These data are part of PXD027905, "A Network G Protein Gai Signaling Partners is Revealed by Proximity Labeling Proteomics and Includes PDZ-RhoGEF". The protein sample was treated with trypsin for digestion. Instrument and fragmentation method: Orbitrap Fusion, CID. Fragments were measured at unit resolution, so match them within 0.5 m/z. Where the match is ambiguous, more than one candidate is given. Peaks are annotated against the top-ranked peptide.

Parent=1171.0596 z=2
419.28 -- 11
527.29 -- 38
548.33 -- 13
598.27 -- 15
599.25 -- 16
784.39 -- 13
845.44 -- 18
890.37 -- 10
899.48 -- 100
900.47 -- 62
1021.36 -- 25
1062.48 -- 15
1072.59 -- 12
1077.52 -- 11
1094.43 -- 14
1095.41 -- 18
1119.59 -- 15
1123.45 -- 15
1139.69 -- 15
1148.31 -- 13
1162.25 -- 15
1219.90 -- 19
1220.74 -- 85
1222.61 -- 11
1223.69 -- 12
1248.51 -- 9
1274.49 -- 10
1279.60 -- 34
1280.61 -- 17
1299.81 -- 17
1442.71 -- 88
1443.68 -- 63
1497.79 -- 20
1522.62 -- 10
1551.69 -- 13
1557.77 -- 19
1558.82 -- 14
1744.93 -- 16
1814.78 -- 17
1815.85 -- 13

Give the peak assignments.
y3 (419.28), b3 (527.29), y4 (548.33), b4 (598.27), b5 (784.39), y7 (890.37), b6 (899.48), b6 isotope (900.47), b7 (1062.48), y9-NH3 (1077.52), y9 (1094.43), b8 (1119.59), parent-H2O(2+) (1162.25), y10 (1222.61), y11 (1279.60), y11 isotope (1280.61), y12 (1442.71), y12 isotope (1443.68), y13 (1557.77), y13 isotope (1558.82), y15 (1814.78), y15 isotope (1815.85)

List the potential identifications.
{"[TMT6plex]-APEAWDYGQGFVNEEMIR": "confident, 99%"}

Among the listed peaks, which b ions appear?
b3, b4, b5, b6, b7 and b8.

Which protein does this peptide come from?
NADH-cytochrome b5 reductase 3 (CYB5R3, P00387), residues 242 to 259.